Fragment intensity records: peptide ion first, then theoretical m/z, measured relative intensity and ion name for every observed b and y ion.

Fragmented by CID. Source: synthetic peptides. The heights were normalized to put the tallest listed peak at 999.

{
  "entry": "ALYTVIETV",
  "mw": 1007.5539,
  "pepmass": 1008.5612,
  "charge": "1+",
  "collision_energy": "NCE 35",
  "masses": [348.177, 348.192, 449.239, 461.261, 548.308, 560.329, 661.377, 661.392, 790.435, 824.440, 891.482, 937.524],
  "heights": [19, 19, 49, 27, 283, 27, 482, 482, 605, 70, 999, 26],
  "ann": ["y3", "b3", "b4", "y4", "b5", "y5", "y6", "b6", "b7", "y7", "b8", "y8"]
}

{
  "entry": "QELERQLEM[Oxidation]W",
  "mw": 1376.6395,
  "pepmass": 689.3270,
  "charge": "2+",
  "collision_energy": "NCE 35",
  "masses": [205.097, 258.108, 328.672, 352.133, 371.193, 449.243, 481.175, 500.235, 504.234, 513.764, 560.776, 587.282, 594.259, 625.298, 656.336, 722.318, 784.395, 878.419, 897.479, 1007.461, 1026.521, 1120.546, 1173.557, 1249.588],
  "heights": [101, 74, 2, 669, 82, 20, 244, 57, 11, 80, 76, 999, 136, 23, 132, 84, 120, 263, 463, 136, 559, 186, 69, 6],
  "ann": ["y1", "b2", "b5^2", "y2", "b3", "b7^2", "y3", "b4", "y7^2", "b8^2", "y8^2", "b9^2", "y4", "y9^2", "b5", "y5", "b6", "y6", "b7", "y7", "b8", "y8", "b9", "y9"]
}

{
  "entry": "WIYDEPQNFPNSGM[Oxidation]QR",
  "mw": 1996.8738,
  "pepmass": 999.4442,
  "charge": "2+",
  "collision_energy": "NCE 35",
  "masses": [300.171, 303.178, 450.213, 463.234, 476.719, 507.234, 578.261, 594.266, 646.296, 707.304, 708.309, 710.817, 768.331, 804.356, 805.362, 849.862, 906.404, 932.415, 952.431, 1046.458, 1066.474, 1193.526, 1194.532, 1290.579, 1291.585, 1404.622, 1420.627, 1491.654, 1535.654, 1695.711, 1698.718, 1823.769],
  "heights": [17, 14, 6, 23, 5, 33, 41, 96, 116, 173, 64, 22, 11, 22, 999, 308, 10, 75, 299, 93, 127, 375, 99, 16, 830, 32, 124, 25, 93, 11, 49, 29],
  "ann": ["b2", "y2", "y3", "b3", "y8^2", "y4", "b4", "y5", "y11^2", "b5", "y6", "y12^2", "y13^2", "b6", "y7", "y14^2", "y15^2", "b7", "y8", "b8", "y9", "b9", "y10", "b10", "y11", "b11", "y12", "b12", "y13", "b14", "y14", "b15"]
}

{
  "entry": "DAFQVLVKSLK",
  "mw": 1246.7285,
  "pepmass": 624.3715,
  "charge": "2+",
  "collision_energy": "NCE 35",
  "masses": [187.071, 260.197, 334.140, 344.242, 347.229, 451.261, 457.805, 462.198, 475.324, 494.777, 531.340, 551.319, 561.267, 566.858, 574.392, 674.351, 687.476, 773.419, 786.545, 901.514, 914.603, 988.546, 1061.672, 1101.630, 1132.709],
  "heights": [31, 59, 198, 10, 404, 7, 206, 199, 335, 19, 990, 10, 282, 704, 432, 235, 999, 216, 902, 15, 425, 104, 83, 69, 2],
  "ann": ["b2", "y2", "b3", "y6^2", "y3", "b8^2", "y8^2", "b4", "y4", "b9^2", "y9^2", "b10^2", "b5", "y10^2", "y5", "b6", "y6", "b7", "y7", "b8", "y8", "b9", "y9", "b10", "y10"]
}

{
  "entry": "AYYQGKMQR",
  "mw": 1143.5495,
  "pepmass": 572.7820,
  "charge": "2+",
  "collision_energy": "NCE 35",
  "masses": [175.119, 235.108, 303.178, 310.171, 356.177, 374.200, 398.171, 434.218, 455.732, 526.230, 537.263, 562.313, 583.251, 619.334, 711.346, 747.393, 842.387, 910.456, 970.445, 1073.520],
  "heights": [48, 112, 116, 26, 6, 66, 84, 238, 999, 73, 400, 115, 24, 589, 47, 351, 55, 350, 62, 1],
  "ann": ["y1", "b2", "y2", "y5^2", "b6^2", "y6^2", "b3", "y3", "y7^2", "b4", "y8^2", "y4", "b5", "y5", "b6", "y6", "b7", "y7", "b8", "y8"]
}

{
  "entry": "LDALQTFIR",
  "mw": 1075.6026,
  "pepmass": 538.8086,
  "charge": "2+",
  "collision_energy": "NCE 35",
  "masses": [175.119, 229.118, 288.203, 300.155, 332.692, 389.235, 413.239, 424.753, 435.271, 482.267, 536.319, 642.346, 664.378, 777.462, 789.414, 848.499, 902.498, 963.526],
  "heights": [96, 239, 115, 389, 23, 11, 185, 102, 210, 13, 3, 59, 999, 259, 61, 484, 104, 81],
  "ann": ["y1", "b2", "y2", "b3", "y5^2", "y6^2", "b4", "y7^2", "y3", "y8^2", "y4", "b6", "y5", "y6", "b7", "y7", "b8", "y8"]
}

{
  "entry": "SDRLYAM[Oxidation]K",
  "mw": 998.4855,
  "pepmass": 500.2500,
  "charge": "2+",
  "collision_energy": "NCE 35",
  "masses": [147.113, 203.066, 294.148, 318.161, 321.170, 353.680, 359.167, 365.185, 399.221, 427.197, 472.251, 528.249, 635.315, 641.333, 706.352, 797.434, 853.387, 912.461],
  "heights": [41, 9, 90, 20, 24, 17, 96, 115, 999, 79, 152, 99, 279, 85, 376, 19, 528, 2],
  "ann": ["y1", "b2", "y2", "b5^2", "y5^2", "b6^2", "b3", "y3", "y6^2", "b7^2", "b4", "y4", "b5", "y5", "b6", "y6", "b7", "y7"]
}

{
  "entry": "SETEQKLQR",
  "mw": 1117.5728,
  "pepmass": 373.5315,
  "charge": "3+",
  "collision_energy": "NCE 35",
  "masses": [152.092, 175.119, 208.634, 217.082, 272.682, 303.178, 318.130, 336.711, 352.167, 401.233, 416.262, 447.172, 451.756, 472.738, 516.278, 544.357, 575.231, 672.415, 703.326, 801.458, 816.410, 944.468],
  "heights": [1, 13, 15, 244, 23, 24, 15, 97, 41, 59, 26, 12, 999, 7, 25, 7, 3, 6, 2, 1, 1, 1],
  "ann": ["y2^2", "y1", "y3^2", "b2", "y4^2", "y2", "b3", "y5^2", "b6^2", "y6^2", "y3", "b4", "y7^2", "b8^2", "y8^2", "y4", "b5", "y5", "b6", "y6", "b7", "b8"]
}

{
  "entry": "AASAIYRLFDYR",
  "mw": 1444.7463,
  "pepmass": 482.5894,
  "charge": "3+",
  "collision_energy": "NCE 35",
  "masses": [143.081, 175.119, 227.108, 230.114, 301.151, 338.182, 357.184, 367.203, 414.235, 423.745, 435.235, 453.209, 497.279, 516.767, 554.793, 573.309, 577.298, 600.278, 608.827, 636.325, 652.343, 687.862, 713.362, 733.399, 846.483],
  "heights": [24, 1, 2, 16, 27, 183, 2, 32, 47, 33, 140, 70, 14, 174, 50, 311, 5, 28, 117, 1, 999, 38, 17, 6, 7],
  "ann": ["b2", "y1", "y3^2", "b3", "b4", "y2", "y5^2", "b7^2", "b5", "b8^2", "y6^2", "y3", "b9^2", "y7^2", "b10^2", "y8^2", "b6", "y4", "y9^2", "b11^2", "y10^2", "y11^2", "y5", "b7", "b8"]
}

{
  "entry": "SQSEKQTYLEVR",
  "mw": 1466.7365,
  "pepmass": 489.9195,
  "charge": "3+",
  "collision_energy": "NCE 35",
  "masses": [175.119, 202.119, 216.098, 258.661, 274.187, 280.637, 303.130, 340.192, 344.667, 390.716, 395.190, 403.230, 432.173, 454.745, 476.722, 516.314, 518.793, 533.264, 560.267, 583.314, 597.786, 626.830, 647.320, 679.377, 688.326, 690.859, 780.425, 789.374, 908.484, 952.437, 1036.579, 1065.521],
  "heights": [10, 1, 157, 41, 94, 2, 11, 50, 9, 31, 73, 226, 27, 35, 228, 528, 25, 59, 21, 46, 40, 999, 10, 117, 26, 4, 31, 53, 4, 25, 1, 1],
  "ann": ["y1", "y3^2", "b2", "y4^2", "y2", "b5^2", "b3", "y5^2", "b6^2", "y6^2", "b7^2", "y3", "b4", "y7^2", "b8^2", "y4", "y8^2", "b9^2", "b5", "y9^2", "b10^2", "y10^2", "b11^2", "y5", "b6", "y11^2", "y6", "b7", "y7", "b8", "y8", "b9"]
}

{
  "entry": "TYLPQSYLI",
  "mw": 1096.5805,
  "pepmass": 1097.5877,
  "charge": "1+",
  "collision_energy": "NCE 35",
  "masses": [378.202, 408.249, 603.314, 623.340, 690.346, 720.393, 833.477, 853.409, 966.493],
  "heights": [10, 2, 29, 3, 80, 999, 263, 458, 567],
  "ann": ["b3", "y3", "b5", "y5", "b6", "y6", "y7", "b7", "b8"]
}